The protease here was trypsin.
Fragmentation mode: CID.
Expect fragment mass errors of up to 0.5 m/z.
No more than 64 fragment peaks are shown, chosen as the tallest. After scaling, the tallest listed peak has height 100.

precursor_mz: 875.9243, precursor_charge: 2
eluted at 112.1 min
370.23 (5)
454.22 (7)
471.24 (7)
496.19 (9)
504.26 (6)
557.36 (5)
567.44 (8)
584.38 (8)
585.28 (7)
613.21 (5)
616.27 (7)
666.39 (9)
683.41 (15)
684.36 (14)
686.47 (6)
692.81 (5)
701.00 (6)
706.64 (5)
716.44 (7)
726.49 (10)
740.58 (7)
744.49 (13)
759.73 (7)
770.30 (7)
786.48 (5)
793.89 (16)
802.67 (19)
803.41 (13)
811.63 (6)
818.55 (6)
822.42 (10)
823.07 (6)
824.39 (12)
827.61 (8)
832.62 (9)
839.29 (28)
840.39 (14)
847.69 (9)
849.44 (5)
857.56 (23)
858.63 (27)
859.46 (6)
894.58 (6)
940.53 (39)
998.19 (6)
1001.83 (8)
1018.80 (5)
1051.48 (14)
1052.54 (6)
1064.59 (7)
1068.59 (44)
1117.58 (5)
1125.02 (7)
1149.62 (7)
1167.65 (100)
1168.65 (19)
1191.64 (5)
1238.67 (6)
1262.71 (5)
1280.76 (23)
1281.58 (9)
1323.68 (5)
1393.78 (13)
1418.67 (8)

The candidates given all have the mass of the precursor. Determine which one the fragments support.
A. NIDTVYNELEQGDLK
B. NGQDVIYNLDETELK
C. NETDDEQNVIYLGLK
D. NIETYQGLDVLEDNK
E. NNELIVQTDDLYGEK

Select E (NNELIVQTDDLYGEK). Tally of matched b and y ions: 4 for A, 4 for B, 3 for C, 2 for D and 13 for E.

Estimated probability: 0.99
Matched peaks: 1167.65 is y10; 1068.59 is y9; 940.53 is y8; 1280.76 is y11; 1168.65 is y10 M+1; 683.41 is b6; 1051.48 is y9-NH3; 1393.78 is y12; 822.42 is y7-NH3; 1281.58 is y11 M+1; 666.39 is b6-NH3; 496.19 is y4; 1418.67 is b12; 584.38 is b5; 567.44 is b5-NH3; 1149.62 is y10-H2O; 471.24 is b4; 454.22 is b4-NH3; 1052.54 is y9-NH3 M+1; 811.63 is b7; 894.58 is b8-H2O; 1238.67 is b11-NH3; 1262.71 is y11-H2O